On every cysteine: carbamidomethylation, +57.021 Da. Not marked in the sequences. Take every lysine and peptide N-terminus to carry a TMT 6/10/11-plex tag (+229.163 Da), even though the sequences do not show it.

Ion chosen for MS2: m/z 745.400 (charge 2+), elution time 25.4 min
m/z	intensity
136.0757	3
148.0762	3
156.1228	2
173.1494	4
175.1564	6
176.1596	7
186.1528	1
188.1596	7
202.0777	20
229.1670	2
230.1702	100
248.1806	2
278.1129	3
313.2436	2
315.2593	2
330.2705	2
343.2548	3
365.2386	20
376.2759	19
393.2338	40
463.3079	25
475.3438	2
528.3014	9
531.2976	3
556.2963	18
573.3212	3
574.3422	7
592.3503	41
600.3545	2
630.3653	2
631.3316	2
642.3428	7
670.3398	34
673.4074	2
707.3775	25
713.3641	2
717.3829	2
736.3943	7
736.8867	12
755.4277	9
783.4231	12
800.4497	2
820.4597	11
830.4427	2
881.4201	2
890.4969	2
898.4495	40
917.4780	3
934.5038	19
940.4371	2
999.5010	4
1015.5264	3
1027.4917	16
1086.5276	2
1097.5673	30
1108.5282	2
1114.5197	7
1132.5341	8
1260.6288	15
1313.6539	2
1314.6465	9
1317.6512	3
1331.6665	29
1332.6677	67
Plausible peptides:
1. YYNIDESK (50%)
2. YYNLDESK (50%)
Precursor neutral mass: 1488.785 Da
Assigned peaks (first sequence):
230.1702  tag ion
592.3503  y3
898.4495  b5
393.2338  b1
670.3398  b3
1097.5673  y7
707.3775  y4
463.3079  y2
365.2386  a1
934.5038  y6
376.2759  y1
556.2963  b2
1027.4917  b6
736.8867  prec-NH3++
783.4231  b4
820.4597  y5
755.4277  a4
528.3014  a2
1114.5197  b7
574.3422  y3-H2O
736.3943  prec-H2O++
642.3428  a3
999.5010  a6
917.4780  y6-NH3
278.1129  int. YN
136.0757  Y immonium
1086.5276  a7
881.4201  b5-NH3

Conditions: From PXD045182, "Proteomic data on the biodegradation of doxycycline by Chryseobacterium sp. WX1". The sample analysed here came from Chryseobacterium sp. P567. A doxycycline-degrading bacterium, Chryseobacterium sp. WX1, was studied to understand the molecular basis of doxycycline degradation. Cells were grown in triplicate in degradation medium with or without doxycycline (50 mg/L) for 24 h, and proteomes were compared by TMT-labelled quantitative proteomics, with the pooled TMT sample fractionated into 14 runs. The sample: strain: WX1; material: cells; time: 24 h; medium: doxycycline degradation medium. The proteins had been digested by trypsin. The mass spectrometer used was Orbitrap Exploris 480, with HCD as the fragmentation method.